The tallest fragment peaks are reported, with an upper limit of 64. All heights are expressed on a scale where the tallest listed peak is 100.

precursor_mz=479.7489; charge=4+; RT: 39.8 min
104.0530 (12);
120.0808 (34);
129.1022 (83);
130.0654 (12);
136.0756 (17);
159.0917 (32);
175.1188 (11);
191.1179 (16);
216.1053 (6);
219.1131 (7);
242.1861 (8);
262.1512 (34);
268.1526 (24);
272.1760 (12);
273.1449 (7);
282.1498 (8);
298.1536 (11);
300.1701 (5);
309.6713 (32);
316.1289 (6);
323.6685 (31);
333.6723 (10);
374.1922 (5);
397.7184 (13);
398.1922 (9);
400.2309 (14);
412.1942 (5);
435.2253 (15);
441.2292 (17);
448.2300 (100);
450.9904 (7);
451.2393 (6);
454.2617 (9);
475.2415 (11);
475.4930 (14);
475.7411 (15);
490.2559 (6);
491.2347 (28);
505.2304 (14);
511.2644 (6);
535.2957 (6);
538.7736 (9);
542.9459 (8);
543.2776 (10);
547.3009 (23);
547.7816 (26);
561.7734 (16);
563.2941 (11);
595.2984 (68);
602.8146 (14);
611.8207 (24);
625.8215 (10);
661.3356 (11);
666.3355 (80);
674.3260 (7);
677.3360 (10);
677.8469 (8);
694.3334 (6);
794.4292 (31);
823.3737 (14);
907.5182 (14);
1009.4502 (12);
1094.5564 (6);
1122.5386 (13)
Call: DRKYMEWLKAFWSR (near certain)
Mods: none
Formula: C90H130N24O21S
Monoisotopic mass: 1914.9563 Da
Error: +5.3 ppm
Share of listed intensity explained: 72%
Protein's organism: Akkermansia muciniphila
Neutral mass: 1914.966 Da
Order taken from the database: R2-K3
Fragment assignments: y1 175.1188, y2 262.1512, y3 448.2300, y4 595.2984, y4++ 298.1536, y5 666.3355, y5++ 333.6723, y6 794.4292, y6++ 397.7184, y7 907.5182, y7++ 454.2617, y8++ 547.3009, y9++ 611.8207, y10++ 677.3360, y13++++ 450.9904, b3 400.2309, b4 563.2941, b4++ 282.1498, b5 694.3334, b6 823.3737, b6++ 412.1942, b7 1009.4502, b7++ 505.2304, b8 1122.5386, b8++ 561.7734, b9++ 625.8215, b10++ 661.3356, b10+++ 441.2292, b11+++ 490.2559, y3-NH3++ 216.1053, y9-H2O++ 602.8146, b4-H2O++ 273.1449, a4 535.2957, precursor-H2O++++ 475.2415, precursor-NH3++++ 475.4930, internal AF-CO 191.1179, internal AF 219.1131, internal LK 242.1861, internal WL-CO 272.1760, internal WL 300.1701, internal EW 316.1289, imm M 104.0530, imm F 120.0808, imm Y 136.0756, imm W 159.0917, y13++++ M+1 451.2393, precursor-NH3++++ M+1 475.7411

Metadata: The sample analysed here came from Akkermansia muciniphila ATCC BAA-835. Conditions of this sample: strain: MucT (ATCC BAA-835); material: cells; medium: basal medium; treatment: vehicle control; time: 12 h. The sample was digested using trypsin. The instrument was Orbitrap Exploris 480, and the fragmentation method was HCD.